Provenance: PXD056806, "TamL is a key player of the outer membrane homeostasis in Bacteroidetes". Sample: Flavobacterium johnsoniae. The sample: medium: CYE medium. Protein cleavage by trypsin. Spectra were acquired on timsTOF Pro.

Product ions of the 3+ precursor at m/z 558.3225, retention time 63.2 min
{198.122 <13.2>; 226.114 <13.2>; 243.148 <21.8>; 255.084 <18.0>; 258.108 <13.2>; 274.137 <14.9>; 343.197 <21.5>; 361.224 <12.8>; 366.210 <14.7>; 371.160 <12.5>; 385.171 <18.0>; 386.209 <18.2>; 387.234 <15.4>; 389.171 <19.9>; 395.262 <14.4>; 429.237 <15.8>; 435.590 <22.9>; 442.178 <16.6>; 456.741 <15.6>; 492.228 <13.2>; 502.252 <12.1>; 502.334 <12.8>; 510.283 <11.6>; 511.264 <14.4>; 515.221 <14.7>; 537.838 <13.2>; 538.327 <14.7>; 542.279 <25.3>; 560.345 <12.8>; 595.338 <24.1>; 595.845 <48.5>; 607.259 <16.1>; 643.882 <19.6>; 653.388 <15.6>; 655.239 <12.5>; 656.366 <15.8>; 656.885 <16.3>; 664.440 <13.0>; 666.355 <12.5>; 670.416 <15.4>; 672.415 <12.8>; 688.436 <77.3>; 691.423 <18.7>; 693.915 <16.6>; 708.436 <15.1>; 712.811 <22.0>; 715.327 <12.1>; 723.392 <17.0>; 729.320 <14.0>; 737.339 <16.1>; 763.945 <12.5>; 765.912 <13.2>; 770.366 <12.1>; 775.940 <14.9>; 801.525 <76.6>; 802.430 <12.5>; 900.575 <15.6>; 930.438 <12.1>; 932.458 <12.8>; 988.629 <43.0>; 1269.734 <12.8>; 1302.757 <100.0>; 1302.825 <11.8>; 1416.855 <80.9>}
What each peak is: y4 at 502.334 | y6 +SV at 688.436 | y7 +L at 801.525 | y8 +V at 900.575 | y10^2 +SS at 537.838 | y11^2 +D at 595.338 | y12 +I at 1302.757 | y13^2 +I at 708.436 | b3 +AGE at 258.108 | y6-H2O at 670.416 | y14-H2O^2 at 763.945 | SSV internal at 274.137 | IIDS internal at 429.237
Top hit: AGEIIDSSVLSVNKLK - 0.99
Calculated mass: 1671.9407 Da; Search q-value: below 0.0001; Protein match: Isocitrate dehydrogenase [NADP] (SAMN05444388_10679, A0A1M5PWD0); Position in protein: 219-234; Measured neutral mass: 1671.946 Da